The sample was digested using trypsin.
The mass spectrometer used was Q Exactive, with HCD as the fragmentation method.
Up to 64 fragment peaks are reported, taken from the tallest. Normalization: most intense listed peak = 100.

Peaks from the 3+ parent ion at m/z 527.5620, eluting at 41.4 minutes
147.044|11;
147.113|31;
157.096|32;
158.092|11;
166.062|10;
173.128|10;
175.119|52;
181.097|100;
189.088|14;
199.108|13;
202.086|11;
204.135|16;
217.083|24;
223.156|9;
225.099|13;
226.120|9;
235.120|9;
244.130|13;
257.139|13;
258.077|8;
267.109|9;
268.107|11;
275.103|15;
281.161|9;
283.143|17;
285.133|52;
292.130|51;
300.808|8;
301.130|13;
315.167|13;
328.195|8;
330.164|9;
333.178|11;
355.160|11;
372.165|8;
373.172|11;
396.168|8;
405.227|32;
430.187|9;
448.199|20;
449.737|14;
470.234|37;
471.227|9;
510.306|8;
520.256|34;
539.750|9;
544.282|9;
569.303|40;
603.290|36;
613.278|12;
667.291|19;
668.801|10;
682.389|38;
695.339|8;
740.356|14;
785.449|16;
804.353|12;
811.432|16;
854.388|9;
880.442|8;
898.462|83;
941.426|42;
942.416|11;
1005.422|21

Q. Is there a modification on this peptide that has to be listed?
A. The answer is yes: oxidation on M8.

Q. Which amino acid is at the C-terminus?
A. Arginine [R].

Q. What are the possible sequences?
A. YQFHSNHM[Oxidation]DMVR 0.99

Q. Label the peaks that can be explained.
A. 158.092: y1-NH3 | 175.119: y1 | 275.103: b2-NH3 | 292.130: b2 | 405.227: y3 | 520.256: y4 | 603.290: y5-CH4SO | 667.291: y5 | 740.356: y6-CH4SO | 804.353: y6 | 941.426: y8-CH4SO | 1005.422: y8
Looks chimeric with: GVSEIVHEGK [z=2] - 147.113: y1 | 157.096: b2 | 204.135: y2 | 244.130: b3 | 333.178: y3 | 373.172: b4 | 470.234: y4 | 569.303: y5 | 682.389: y6 | 811.432: y7 | 898.462: y8